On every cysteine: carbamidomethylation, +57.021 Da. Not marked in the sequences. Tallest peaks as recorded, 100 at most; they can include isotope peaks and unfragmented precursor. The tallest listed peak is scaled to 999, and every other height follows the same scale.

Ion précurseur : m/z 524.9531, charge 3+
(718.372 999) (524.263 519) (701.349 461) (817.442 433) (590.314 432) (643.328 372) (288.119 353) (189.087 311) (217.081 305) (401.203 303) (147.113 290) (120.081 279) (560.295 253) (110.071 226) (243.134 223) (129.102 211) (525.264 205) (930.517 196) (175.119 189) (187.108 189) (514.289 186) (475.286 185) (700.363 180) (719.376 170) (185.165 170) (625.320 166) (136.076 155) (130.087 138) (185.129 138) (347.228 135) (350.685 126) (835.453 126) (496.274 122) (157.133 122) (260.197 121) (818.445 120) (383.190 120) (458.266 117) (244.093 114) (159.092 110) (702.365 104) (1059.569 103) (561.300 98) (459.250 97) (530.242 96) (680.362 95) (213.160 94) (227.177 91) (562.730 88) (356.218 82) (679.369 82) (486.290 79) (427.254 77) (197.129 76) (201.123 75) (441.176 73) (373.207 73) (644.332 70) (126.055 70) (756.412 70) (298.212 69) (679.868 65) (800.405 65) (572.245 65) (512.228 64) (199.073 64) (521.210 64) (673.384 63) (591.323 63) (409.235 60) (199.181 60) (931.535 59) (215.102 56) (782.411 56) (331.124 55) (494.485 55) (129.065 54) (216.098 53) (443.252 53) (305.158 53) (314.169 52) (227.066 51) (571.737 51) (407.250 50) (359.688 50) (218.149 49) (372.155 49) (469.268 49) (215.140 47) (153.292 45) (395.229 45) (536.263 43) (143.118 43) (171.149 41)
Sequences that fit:
1. SEALLELVQDQSLK: 99%
Calculated monoisotopic mass: 1571.8407 Da | Intensity explained: 66% | Bonds covered: 12 of 13 | Protein's organism: Mus musculus
Assigned peaks: 718.37 = y6; 701.35 = y6-NH3; 817.44 = y7; 590.31 = y5; 643.33 = b6; 288.12 = b3; 189.09 = a2; 217.08 = b2; 401.20 = b4; 147.11 = y1; 243.13 = int. LE; 129.10 = y1-H2O; 930.52 = y8; 514.29 = b5; 475.29 = y4; 700.36 = y6-H2O; 719.38 = y6 M+1; 185.17 = int. LV-CO; 625.32 = b6-H2O; 130.09 = y1-NH3; 185.13 = int. AL; 347.23 = y3; 350.69 = y6-H2O++; 496.27 = b5-H2O; 157.13 = int. AL-CO; 260.20 = y2; 818.45 = y7 M+1; 383.19 = b4-H2O; 458.27 = y4-NH3; 244.09 = int. QD; 1059.57 = y9; 213.16 = int. LV; 227.18 = int. LL; 356.22 = int. LLE; 486.29 = a5; 427.25 = int. EALL; 201.12 = int. SL; 373.21 = a4; 644.33 = b6 M+1; 756.41 = b7; 298.21 = int. ALL; 800.41 = y7-NH3; 199.07 = b2-H2O; 591.32 = y5 M+1; 199.18 = int. LL-CO; 331.12 = int. DQS; 216.10 = int. QS; 314.17 = int. EAL; 359.69 = y6++; 215.14 = int. LE-CO

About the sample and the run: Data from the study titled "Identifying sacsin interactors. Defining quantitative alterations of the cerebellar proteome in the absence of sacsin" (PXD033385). Species in the dataset: Homo sapiens and Mus musculus. Sample details: strain: C57BL/6; material: cerebellum; genotype: wild type; extract: whole tissue lysate (8 M urea); method: Orbitrap Exploris 480. The digest was prepared with trypsin. For these spectra the fragmentation method was HCD.